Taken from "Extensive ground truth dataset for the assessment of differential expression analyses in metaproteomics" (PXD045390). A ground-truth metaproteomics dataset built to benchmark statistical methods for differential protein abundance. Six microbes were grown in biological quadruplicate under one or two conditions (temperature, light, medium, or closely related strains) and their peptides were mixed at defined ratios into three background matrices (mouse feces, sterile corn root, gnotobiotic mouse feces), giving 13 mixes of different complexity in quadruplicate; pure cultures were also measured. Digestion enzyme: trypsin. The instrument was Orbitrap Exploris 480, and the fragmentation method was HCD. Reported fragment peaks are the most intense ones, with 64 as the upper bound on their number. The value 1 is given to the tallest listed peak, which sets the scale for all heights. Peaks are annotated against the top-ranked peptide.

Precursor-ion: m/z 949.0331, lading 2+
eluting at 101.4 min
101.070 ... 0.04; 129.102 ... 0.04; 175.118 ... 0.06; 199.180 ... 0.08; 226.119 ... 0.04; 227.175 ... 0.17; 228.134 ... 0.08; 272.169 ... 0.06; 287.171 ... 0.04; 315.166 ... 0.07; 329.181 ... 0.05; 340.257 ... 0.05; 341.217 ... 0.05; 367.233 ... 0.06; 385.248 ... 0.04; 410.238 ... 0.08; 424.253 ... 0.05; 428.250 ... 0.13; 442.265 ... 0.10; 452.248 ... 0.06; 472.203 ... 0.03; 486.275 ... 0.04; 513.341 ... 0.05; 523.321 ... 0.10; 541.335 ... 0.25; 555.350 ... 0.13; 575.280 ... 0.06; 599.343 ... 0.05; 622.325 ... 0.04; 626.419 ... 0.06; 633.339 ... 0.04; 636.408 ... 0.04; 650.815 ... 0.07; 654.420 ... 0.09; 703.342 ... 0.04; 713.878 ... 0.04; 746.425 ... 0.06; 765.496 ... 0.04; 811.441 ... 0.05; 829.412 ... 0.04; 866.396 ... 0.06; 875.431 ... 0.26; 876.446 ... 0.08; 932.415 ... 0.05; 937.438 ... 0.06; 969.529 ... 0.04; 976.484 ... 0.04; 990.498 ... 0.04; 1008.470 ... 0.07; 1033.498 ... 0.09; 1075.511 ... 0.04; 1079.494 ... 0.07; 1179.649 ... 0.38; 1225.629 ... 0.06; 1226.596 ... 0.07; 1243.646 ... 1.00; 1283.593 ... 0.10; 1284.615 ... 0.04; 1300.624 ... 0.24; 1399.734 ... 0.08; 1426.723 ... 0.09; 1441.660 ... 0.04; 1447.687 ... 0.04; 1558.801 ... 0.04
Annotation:
- 175.118: y1 +R
- 875.431: y8
- 976.484: y9 +T
- 1033.498: y10 +G
- 1243.646: y12 +PL
- 622.325: y12 2+
- 1399.734: y14 +GV
- 227.175: b2 +II
- 340.257: b3 +I
- 555.350: b6 +SAG
- 654.420: b7 +V
- 703.342: y6-H2O
- 811.441: y8-CH4SO
- 1179.649: y12-CH4SO
- 1225.629: y12-H2O
- 1226.596: y12-NH3
- 636.408: b7-H2O
- 199.180: a2
- 626.419: a7
- 226.119: internal PGA
- 228.134: internal AGV
- 315.166: internal SAGV
- 329.181: internal ISAG
- 367.233: internal GVPL
Best candidate: IIISAGVPLGTPGATNM[Oxidation]IR
Probability correct: 99%
Modifications: oxidation on M17 | Formula: C83H145N23O25S | Bond coverage: 9 of 18 | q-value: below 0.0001
Probable second peptide in the scan: LLTESAGFAAAYGAGDLDR (2+), giving y5 575.280, y8 866.396, y9 937.438, y10 1008.470, y13 1283.593, y15 1441.660